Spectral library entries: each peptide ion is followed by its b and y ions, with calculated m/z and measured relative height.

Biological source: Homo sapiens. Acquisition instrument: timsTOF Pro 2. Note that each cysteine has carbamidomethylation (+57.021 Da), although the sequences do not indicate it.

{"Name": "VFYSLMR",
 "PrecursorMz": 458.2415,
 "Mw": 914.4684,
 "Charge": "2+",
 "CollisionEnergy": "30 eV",
 "peakList": [[306.159, 13, "y2"], [419.243, 20, "y3"], [497.239, 19, "b4"], [506.276, 100, "y4"], [669.339, 100, "y5"], [816.407, 37, "y6"]]}

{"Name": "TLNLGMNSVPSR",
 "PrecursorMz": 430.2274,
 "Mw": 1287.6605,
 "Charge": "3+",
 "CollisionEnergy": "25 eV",
 "peakList": [[424.208, 92, "y8(2+)"], [442.266, 100, "b4"], [545.304, 76, "y5"], [594.314, 83, "y11(2+)"], [831.403, 54, "b8"], [847.409, 74, "y8"]]}

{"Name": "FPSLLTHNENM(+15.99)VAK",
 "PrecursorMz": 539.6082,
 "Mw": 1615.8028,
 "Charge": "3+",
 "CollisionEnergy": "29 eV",
 "peakList": [[332.160, 43, "b3"], [479.724, 47, "y8(2+)"], [530.248, 22, "y9(2+)"], [558.329, 30, "b5"], [577.285, 62, "b10(2+)"], [578.297, 33, "y5"], [586.790, 58, "y10(2+)"], [643.332, 15, "y11(2+)"], [650.803, 73, "b11(2+)"], [686.848, 100, "y12(2+)"], [707.339, 50, "y6"], [735.375, 58, "y13(2+)"], [735.856, 57, "b13(2+)"], [821.382, 30, "y7"], [958.441, 25, "y8"], [1059.489, 42, "y9"], [1153.564, 28, "b10"], [1372.689, 5, "y12"]]}